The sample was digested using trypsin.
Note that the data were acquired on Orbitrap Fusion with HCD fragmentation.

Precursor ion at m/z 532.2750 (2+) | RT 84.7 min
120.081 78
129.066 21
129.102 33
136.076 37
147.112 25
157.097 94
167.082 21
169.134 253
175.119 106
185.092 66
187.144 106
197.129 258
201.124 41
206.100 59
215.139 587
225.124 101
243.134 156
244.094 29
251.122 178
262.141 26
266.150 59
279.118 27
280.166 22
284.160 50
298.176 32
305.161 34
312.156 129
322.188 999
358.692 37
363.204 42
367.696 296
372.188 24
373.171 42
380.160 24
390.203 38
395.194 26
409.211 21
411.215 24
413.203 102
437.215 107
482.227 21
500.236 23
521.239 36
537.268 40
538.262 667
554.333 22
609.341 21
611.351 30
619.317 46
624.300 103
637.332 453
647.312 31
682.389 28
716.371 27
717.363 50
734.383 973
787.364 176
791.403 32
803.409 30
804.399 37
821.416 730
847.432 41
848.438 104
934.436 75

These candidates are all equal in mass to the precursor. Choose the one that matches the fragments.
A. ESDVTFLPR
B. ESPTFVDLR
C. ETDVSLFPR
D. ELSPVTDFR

(D)
Matched b and y ions per candidate: 1 for A, 1 for B, 1 for C and 10 for D.

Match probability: 0.99
Identified fragments:
m/z 322.188: y2
m/z 734.383: y6
m/z 821.416: y7
m/z 538.262: y4
m/z 215.139: a2
m/z 637.332: y5
m/z 367.696: y6^2
m/z 197.129: int. PV
m/z 169.134: int. PV-CO
m/z 243.134: b2
m/z 312.156: b3-H2O
m/z 437.215: y3
m/z 175.119: y1
m/z 413.203: int. PVTD
m/z 225.124: b2-H2O
m/z 157.097: int. SP-CO
m/z 120.081: F immonium
m/z 185.092: int. SP
m/z 266.150: int. SPV-H2O
m/z 717.363: y6-NH3
m/z 284.160: int. SPV
m/z 619.317: y5-H2O
m/z 201.124: int. LS
m/z 358.692: y6-H2O^2
m/z 521.239: y4-NH3
m/z 305.161: y2-NH3
m/z 298.176: int. LSP
m/z 803.409: y7-H2O
m/z 716.371: y6-H2O
m/z 411.215: y7^2
m/z 280.166: int. LSP-H2O
m/z 167.082: int. SP-H2O
m/z 409.211: b4-H2O